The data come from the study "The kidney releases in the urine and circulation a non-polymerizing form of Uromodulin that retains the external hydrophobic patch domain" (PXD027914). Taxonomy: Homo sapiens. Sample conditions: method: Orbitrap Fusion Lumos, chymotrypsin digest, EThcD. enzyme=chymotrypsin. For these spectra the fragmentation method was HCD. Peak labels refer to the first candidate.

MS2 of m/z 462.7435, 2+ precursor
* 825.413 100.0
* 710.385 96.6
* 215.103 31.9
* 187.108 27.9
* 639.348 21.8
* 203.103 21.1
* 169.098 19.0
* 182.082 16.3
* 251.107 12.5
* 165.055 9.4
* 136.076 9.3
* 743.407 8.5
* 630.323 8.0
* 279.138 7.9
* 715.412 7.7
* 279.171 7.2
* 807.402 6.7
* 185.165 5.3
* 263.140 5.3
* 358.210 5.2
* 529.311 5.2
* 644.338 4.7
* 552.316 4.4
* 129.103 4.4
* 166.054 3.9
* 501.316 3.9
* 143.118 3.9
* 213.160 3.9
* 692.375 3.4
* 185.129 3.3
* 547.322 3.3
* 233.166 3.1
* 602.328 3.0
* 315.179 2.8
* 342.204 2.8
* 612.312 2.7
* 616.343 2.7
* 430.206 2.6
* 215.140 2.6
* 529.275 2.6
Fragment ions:
- 136.076: immonium Y
- 182.082: y1
- 187.108: a2
- 215.103: b2
- 215.140: internal TL
- 315.179: internal ASR
- 430.206: internal N[Deamidated]ASR
- 529.275: b5
- 552.316: y4
- 602.328: a6
- 612.312: b6-H2O
- 630.323: b6
- 639.348: y5
- 692.375: y6-H2O
- 710.385: y6
- 715.412: a7
- 743.407: b7
- 807.402: y7-H2O
- 825.413: y7
Call: VN[Deamidated]ASRTLY (prob. 99%)
Formula: C40H65N11O14
Calculated mass: 923.4712 Da
Cleavages seen: 7 of 7
Protein match: Plasma protease C1 inhibitor (SERPING1, P05155)
Residues: 237-244
Protein's organism: Homo sapiens
Measured neutral mass: 923.472 Da